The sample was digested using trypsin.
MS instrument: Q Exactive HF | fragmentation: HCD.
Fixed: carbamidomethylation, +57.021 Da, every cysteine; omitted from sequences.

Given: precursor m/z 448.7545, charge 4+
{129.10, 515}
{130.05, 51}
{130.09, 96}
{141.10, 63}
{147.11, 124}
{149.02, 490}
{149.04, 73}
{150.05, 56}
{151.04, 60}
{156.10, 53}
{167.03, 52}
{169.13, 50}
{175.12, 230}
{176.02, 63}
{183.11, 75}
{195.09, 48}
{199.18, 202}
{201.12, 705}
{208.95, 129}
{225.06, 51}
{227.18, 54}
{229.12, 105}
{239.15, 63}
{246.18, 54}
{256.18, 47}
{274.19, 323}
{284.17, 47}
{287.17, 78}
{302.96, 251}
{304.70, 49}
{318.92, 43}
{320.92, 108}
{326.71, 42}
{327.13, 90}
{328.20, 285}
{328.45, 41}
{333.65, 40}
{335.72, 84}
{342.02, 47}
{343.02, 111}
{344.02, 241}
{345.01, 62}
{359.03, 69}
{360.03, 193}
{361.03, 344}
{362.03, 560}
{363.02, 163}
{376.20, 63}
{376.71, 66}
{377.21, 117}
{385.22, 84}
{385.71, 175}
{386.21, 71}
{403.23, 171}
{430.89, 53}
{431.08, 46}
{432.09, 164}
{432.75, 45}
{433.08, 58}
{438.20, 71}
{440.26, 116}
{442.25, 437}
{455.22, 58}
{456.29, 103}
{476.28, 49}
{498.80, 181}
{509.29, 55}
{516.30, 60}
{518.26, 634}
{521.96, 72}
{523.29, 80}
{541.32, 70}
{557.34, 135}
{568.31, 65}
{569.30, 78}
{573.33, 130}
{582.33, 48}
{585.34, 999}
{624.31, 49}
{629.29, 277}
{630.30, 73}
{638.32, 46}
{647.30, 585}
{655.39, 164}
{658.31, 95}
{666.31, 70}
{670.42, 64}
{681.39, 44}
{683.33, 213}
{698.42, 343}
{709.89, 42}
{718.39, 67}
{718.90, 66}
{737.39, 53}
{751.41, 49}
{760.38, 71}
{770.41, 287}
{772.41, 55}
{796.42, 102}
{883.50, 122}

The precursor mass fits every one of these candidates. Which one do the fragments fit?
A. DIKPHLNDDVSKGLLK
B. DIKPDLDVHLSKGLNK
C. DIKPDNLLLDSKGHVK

(C)

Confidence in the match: 0.99
Assignments: 147.11 y1; 246.18 y2; 440.26 y4; 655.39 y6; 328.20 y6 2+; 770.41 y7; 385.71 y7 2+; 883.50 y8; 442.25 y8 2+; 498.80 y9 2+; 718.39 y13 2+; 521.96 y14 3+; 229.12 b2; 569.30 b5; 683.33 b6; 796.42 b7; 129.10 y1-H2O; 130.09 y1-NH3; 376.71 y7-H2O 2+; 709.89 y13-NH3 2+; 666.31 b6-NH3; 333.65 b6-NH3 2+; 201.12 a2; 327.13 int. PDN; 455.22 int. KPDN